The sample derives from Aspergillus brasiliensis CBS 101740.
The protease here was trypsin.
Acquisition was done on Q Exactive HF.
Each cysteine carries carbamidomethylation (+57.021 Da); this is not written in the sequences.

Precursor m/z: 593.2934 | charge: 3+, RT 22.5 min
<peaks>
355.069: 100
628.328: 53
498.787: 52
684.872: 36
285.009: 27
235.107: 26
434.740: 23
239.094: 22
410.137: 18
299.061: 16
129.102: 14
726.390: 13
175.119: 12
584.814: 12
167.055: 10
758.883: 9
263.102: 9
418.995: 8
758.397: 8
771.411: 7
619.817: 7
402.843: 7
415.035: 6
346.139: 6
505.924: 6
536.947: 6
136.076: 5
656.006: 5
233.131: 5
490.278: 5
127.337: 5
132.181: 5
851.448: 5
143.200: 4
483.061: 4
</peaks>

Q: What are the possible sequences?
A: DFM[+15.9949]LSGDKPPNAASRR
Assignment confidence: very strong

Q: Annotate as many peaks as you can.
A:
- y1, 175.119
- y8++, 434.740
- y9++, 498.787
- y11++, 584.814
- y12++, 628.328
- y13++, 684.872
- y14+++, 505.924
- b2, 263.102
- b3, 410.137
- y8-NH3, 851.448
- y9-NH3++, 490.278
- y12-NH3++, 619.817
- b3-CH4SO, 346.139
- a2, 235.107